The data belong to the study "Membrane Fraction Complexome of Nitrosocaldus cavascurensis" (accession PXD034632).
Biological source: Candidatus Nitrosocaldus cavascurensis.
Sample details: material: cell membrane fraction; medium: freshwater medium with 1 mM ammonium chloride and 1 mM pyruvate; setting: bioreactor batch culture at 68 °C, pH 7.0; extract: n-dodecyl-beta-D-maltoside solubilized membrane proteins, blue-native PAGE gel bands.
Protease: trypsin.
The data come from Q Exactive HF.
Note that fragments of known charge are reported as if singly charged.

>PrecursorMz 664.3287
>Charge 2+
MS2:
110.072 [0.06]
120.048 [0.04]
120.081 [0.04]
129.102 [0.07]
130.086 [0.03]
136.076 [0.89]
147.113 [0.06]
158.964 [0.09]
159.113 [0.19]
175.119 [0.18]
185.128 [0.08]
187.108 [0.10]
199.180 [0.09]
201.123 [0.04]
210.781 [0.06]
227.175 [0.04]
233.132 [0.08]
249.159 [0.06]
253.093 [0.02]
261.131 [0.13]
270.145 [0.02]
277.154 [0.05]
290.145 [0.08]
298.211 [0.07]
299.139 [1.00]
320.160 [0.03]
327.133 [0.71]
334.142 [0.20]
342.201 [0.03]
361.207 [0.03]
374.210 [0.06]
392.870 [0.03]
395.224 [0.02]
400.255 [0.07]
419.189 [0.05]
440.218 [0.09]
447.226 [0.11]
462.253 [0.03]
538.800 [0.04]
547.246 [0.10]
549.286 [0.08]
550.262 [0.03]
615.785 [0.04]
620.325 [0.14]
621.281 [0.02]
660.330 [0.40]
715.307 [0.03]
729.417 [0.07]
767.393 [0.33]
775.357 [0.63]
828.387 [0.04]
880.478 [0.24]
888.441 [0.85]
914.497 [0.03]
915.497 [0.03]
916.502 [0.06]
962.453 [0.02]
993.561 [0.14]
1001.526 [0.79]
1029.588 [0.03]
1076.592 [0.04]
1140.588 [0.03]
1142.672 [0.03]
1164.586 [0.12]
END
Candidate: YYILDLQEDR [0.99]
Formula: C60H90N14O20
Mass error: -2.1 ppm
Explained intensity: 66%
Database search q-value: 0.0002
Marked peaks: 299.139 -> a_2; 136.076 -> Imm-Y; 888.441 -> y_7; 1001.526 -> y_8; 327.133 -> b_2; 775.357 -> y_6; 660.330 -> y_5; 175.119 -> y_1; 1164.586 -> y_9; 547.246 -> y_4; 199.180 -> internal IL-CO; 440.218 -> b_3; 290.145 -> y_2; 249.159 -> internal YI-CO; 419.189 -> y_3; 277.154 -> internal YI; 227.175 -> internal IL; 342.201 -> internal ILD